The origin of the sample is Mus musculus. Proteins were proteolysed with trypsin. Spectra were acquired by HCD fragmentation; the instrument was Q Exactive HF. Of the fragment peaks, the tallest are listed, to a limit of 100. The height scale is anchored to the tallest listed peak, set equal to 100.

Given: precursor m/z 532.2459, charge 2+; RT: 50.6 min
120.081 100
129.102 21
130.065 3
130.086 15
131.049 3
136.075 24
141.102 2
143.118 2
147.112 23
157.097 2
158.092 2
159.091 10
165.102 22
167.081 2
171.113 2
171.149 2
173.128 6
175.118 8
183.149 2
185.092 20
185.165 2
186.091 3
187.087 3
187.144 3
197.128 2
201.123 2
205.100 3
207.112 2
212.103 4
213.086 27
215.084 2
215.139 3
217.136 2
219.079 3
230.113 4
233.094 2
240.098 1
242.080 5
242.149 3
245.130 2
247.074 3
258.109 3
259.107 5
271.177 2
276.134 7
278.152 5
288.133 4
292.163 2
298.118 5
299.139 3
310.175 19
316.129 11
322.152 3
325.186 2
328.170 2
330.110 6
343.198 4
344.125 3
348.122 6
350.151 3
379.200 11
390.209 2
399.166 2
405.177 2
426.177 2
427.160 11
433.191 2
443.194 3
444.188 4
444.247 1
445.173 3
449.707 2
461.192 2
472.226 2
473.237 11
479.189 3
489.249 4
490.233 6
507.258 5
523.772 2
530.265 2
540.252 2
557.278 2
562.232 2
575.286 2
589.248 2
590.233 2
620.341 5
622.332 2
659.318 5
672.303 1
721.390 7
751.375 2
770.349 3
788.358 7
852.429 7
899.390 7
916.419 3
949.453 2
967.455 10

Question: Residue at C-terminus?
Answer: Lysine, i.e. K.

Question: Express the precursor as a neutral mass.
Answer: The calculation (m/z − 1.00728) × 2 returns 1062.477 Da.

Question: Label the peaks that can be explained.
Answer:
m/z 120.08: immonium F
m/z 129.10: y1-H2O
m/z 130.09: y1-NH3
m/z 136.08: immonium Y
m/z 147.11: y1
m/z 159.09: immonium W
m/z 230.11: int QE-CO
m/z 240.10: int QE-H2O
m/z 258.11: int QE
m/z 259.11: b2-NH3
m/z 276.13: b2
m/z 288.13: int EW-CO
m/z 292.16: y2-H2O
m/z 298.12: int EW-H2O
m/z 310.18: y2
m/z 316.13: int EW
m/z 322.15: int WY-CO
m/z 350.15: int WY
m/z 405.18: b3
m/z 426.18: int QEW-H2O
m/z 444.19: int QEW
m/z 449.71: y6-H2O^2
m/z 473.24: y3
m/z 479.19: int EWY
m/z 659.32: y4
m/z 770.35: y5-H2O
m/z 788.36: y5
m/z 899.39: y6-NH3
m/z 916.42: y6

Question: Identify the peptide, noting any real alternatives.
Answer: FQEWYYK
ID confidence: 99%
Not ruled out: none in contention

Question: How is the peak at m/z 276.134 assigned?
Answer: mz=276.134; ion=b2; description=the first 2 residues (FQ), charge 1+

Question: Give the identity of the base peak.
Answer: The peak at m/z 120.081 comes from immonium F, that is, the immonium ion of phenylalanine.